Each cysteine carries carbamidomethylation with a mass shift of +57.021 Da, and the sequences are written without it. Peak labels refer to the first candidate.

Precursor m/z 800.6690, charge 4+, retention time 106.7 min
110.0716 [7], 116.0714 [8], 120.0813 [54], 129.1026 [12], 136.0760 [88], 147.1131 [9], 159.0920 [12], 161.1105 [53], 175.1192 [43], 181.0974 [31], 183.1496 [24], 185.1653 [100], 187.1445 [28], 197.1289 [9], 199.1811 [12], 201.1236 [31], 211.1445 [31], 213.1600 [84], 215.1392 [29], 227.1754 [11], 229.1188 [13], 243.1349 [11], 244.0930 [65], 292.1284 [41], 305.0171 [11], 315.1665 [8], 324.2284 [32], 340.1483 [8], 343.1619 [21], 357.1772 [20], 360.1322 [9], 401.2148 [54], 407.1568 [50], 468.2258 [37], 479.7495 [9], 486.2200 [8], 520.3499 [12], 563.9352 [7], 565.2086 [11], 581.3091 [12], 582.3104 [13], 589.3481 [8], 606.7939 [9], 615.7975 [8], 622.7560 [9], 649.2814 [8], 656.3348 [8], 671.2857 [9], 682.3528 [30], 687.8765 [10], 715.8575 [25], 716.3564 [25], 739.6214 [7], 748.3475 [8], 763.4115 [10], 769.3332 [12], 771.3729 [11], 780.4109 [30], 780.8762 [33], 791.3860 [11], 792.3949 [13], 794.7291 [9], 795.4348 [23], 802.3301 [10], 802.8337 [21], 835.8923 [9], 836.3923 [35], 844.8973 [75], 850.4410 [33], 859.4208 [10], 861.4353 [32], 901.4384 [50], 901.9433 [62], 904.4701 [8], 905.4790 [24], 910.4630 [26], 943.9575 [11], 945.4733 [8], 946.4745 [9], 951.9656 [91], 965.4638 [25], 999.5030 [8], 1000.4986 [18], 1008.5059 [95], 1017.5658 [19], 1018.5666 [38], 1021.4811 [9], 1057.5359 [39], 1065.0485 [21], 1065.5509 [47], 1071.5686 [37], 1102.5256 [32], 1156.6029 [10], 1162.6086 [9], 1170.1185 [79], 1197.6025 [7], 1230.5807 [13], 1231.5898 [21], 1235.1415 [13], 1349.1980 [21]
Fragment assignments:
a2	185.1653
y17(2+)	1008.5059
y16(2+)	951.9656
imm. Y	136.0760
b2	213.1600
y20(2+)	1170.1185
y14(2+)	844.8973
int QD	244.0930
y15(2+) M+1	901.9433
y3	401.2148
imm. F	120.0813
y15(2+)	901.4384
int YQD	407.1568
y18(2+) M+1	1065.5509
y1	175.1192
int YQ	292.1284
b9	1071.5686
y14-NH3(2+)	836.3923
y7	850.4410
b7	861.4353
y9	1102.5256
int PLI	324.2284
int SI	201.1236
int PL	211.1445
y20(3+)	780.4109
int LT	215.1392
int LT-CO	187.1445
y12(2+) M+1	716.3564
y12(2+)	715.8575
y8	965.4638
int PL-CO	183.1496
y18(2+)	1065.0485
int QDL	357.1772
int DL	229.1188
y10	1230.5807
int LI-CO	199.1811
y13-H2O(2+)	771.3729
int LE	243.1349
int LI	227.1754
y6	763.4115
y14-H2O(2+)	835.8923
int LT-H2O	197.1289
y10-H2O(2+)	606.7939
y17-H2O(2+)	999.5030
y10(2+)	615.7975
int QDLE	486.2200
imm. H	110.0716
First choice: IVYQDLEPLILTIEESIQHN(deam)SSFKPER
Probability: 0.98
Mods: deamidation on N20 | Chemical formula: C144H227N35O47 | Intensity explained: 68% | Protein match: Aldehyde oxidase (AOX1, Q06278) | Location: 695-721 | Neutral mass: 3198.647 Da

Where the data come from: The analysed material came from Homo sapiens. Experimental condition: material: kidney tissue; method: LC-MS/MS, Q Exactive HF. For digestion, trypsin was used. The fragments were produced by HCD.